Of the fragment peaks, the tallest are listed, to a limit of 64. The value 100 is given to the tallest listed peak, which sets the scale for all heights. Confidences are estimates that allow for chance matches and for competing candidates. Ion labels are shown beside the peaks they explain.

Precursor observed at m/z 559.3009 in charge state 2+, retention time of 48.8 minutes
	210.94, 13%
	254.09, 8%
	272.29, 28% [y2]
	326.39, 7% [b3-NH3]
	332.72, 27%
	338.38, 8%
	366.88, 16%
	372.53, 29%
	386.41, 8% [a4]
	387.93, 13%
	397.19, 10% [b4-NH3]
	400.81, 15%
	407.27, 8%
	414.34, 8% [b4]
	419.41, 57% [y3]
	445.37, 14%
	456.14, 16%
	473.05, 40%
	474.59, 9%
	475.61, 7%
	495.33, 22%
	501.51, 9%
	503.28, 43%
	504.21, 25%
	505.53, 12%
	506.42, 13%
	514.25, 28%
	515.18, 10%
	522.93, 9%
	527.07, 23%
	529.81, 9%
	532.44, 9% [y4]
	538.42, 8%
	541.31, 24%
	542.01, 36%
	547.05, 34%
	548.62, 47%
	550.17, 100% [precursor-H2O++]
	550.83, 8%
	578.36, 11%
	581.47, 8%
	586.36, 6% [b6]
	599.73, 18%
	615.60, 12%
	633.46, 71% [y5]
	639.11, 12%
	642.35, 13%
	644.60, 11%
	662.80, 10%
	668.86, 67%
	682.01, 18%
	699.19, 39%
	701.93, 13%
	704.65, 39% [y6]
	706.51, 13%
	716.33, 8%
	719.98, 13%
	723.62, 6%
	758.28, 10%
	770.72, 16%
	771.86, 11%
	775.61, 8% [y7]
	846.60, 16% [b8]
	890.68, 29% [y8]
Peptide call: INDAATLFPR
Estimated probability: 0.80
Alternatives: INDAATIFPR (prob. 0.10)
Leucine and isoleucine cannot be told apart here.
Precursor neutral mass: 1116.587 Da

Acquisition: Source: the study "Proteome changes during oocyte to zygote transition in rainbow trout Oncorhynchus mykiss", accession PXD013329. Sample origin: Oncorhynchus mykiss. The study measures proteome changes in rainbow trout eggs across the oocyte-to-zygote transition using label-free quantification. Eggs from six females were sampled unfertilized and at 50 min, 200 min and 15 h after fertilization. Sample details: material: egg; extract: 1% SDS lysate, in-gel trypsin digest. Digestion: trypsin. Peptides were fragmented with CID and the spectra were recorded on LTQ Orbitrap Elite. Expect fragment mass errors of up to 0.5 m/z.